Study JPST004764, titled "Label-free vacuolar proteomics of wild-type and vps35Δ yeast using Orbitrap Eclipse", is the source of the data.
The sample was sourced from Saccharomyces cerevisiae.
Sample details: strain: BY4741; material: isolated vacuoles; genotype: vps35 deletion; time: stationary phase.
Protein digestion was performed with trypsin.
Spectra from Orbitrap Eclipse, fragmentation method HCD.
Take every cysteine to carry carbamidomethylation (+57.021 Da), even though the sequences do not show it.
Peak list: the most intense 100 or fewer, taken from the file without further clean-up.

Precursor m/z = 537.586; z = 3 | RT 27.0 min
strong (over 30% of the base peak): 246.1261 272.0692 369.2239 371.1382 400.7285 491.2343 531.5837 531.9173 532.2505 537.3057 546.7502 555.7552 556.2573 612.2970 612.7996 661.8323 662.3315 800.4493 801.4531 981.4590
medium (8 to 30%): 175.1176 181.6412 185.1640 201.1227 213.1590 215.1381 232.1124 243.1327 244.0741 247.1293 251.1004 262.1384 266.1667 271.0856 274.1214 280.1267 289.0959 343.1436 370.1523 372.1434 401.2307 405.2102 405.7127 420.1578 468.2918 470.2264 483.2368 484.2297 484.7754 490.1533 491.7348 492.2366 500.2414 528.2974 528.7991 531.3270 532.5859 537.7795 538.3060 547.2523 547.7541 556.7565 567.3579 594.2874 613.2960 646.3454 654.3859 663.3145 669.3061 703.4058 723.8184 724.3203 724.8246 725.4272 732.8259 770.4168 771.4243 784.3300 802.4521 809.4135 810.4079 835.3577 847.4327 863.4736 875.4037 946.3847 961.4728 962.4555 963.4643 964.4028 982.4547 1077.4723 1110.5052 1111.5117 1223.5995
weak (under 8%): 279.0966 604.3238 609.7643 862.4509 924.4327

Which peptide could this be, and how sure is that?
QCVLEGDYDRIDK
Chance of being right: 99%
Alternatives: -

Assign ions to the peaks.
531.9173 = precursor-NH3^3+, 531.5837 = precursor-H2O^3+, 612.2970 = y10^2+, 272.0692 = b2-NH3, 612.7996 = y10^2+ iso1, 555.7552 = y9^2+, 532.2505 = precursor-NH3^3+ iso1, 491.2343 = y8^2+, 981.4590 = y8, 546.7502 = y9-H2O^2+, 662.3315 = y11^2+ iso1, 661.8323 = y11^2+, 556.2573 = y9^2+ iso1, 371.1382 = b3-NH3, 491.7348 = y8^2+ iso1, 723.8184 = b12-H2O^2+, 982.4547 = y8 iso1, 405.2102 = y6^2+, 809.4135 = y6, 1110.5052 = y9, 724.3203 = b12-H2O^2+ iso1, 547.2523 = y9-H2O^2+ iso1, 185.1640 = int(VL-CO), 483.2368 = b4-H2O, 215.1381 = int(LE-CO), 532.5859 = precursor-NH3^3+ iso2, 613.2960 = y10^2+ iso2, 243.1327 = int(LE), 646.3454 = y5, 370.1523 = b3-H2O, 784.3300 = b7-H2O, 213.1590 = int(VL), 405.7127 = y6^2+ iso1, 262.1384 = y2, 724.8246 = b12-H2O^2+ iso2, 556.7565 = y9^2+ iso2, 1111.5117 = y9 iso1, 669.3061 = b6-H2O, 289.0959 = b2, 484.2297 = b4-NH3, 372.1434 = b3-NH3 iso1, 531.3270 = y4, 271.0856 = b2-H2O, 547.7541 = y9-H2O^2+ iso2, 732.8259 = b12^2+, 266.1667 = y4^2+, 492.2366 = y8^2+ iso2, 500.2414 = int(DRID), 251.1004 = int(DY-CO), 1223.5995 = y10, 609.7643 = b10-H2O^2+, 924.4327 = y7, 279.0966 = int(DY)

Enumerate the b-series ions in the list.
b2 and b12.

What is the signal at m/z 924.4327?
Peak at m/z 924.4327, assigned y7: the last 7 residues (DYDRIDK), charge 1+.

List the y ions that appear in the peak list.
y2, y4, y5, y6, y7, y8, y9, y10 and y11.